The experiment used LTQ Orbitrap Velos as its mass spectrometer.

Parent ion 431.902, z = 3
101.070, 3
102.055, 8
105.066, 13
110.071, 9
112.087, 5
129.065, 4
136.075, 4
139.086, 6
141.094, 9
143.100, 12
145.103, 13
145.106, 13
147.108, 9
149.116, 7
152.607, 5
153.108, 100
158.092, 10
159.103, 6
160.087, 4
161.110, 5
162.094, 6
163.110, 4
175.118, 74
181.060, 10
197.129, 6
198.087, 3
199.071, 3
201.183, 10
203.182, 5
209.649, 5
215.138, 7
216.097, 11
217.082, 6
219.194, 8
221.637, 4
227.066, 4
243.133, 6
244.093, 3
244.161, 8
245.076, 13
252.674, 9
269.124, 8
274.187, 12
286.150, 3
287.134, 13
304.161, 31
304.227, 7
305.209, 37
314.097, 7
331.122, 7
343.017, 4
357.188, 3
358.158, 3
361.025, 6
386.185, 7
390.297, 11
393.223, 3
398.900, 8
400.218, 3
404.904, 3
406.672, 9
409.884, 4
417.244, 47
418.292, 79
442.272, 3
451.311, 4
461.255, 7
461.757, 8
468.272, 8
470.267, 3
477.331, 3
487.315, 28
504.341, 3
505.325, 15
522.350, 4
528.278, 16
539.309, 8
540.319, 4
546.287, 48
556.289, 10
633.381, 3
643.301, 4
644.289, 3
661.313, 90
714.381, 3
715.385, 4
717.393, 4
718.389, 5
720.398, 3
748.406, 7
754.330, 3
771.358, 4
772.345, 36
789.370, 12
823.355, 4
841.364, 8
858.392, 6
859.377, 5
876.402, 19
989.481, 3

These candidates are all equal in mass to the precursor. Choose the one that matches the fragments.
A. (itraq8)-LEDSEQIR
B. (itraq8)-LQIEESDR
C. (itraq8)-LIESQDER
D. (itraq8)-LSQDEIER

Which one? D, (itraq8)-LSQDEIER.

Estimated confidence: 0.99
Marked peaks: 101.070 -> Imm-Q | 102.055 -> Imm-E | 112.087 -> Imm-R-17 | 158.092 -> y_1-17 | 175.118 -> y_1 | 198.087 -> int(SQ-18) | 215.138 -> int(EI-28) | 216.097 -> int(SQ) | 217.082 -> int(DE-28) | 227.066 -> int(DE-18) | 243.133 -> int(EI) | 244.093 -> int(QD) | 245.076 -> int(DE) | 286.150 -> y_2-18 | 287.134 -> y_2-17 | 304.161 -> y_2 | 305.209 -> intact tag | 331.122 -> int(SQD) | 358.158 -> int(DEI) | 386.185 -> y_6-18^2+ | 390.297 -> a_1 | 400.218 -> y_3-17 | 417.244 -> y_3 | 418.292 -> b_1 | 477.331 -> a_2 | 487.315 -> b_2-18 | 505.325 -> b_2 | 528.278 -> y_4-18 | 546.287 -> y_4 | 633.381 -> b_3 | 643.301 -> y_5-18 | 644.289 -> y_5-17 | 661.313 -> y_5 | 748.406 -> b_4 | 771.358 -> y_6-18 | 772.345 -> y_6-17 | 789.370 -> y_6 | 858.392 -> y_7-18 | 859.377 -> y_7-17 | 876.402 -> y_7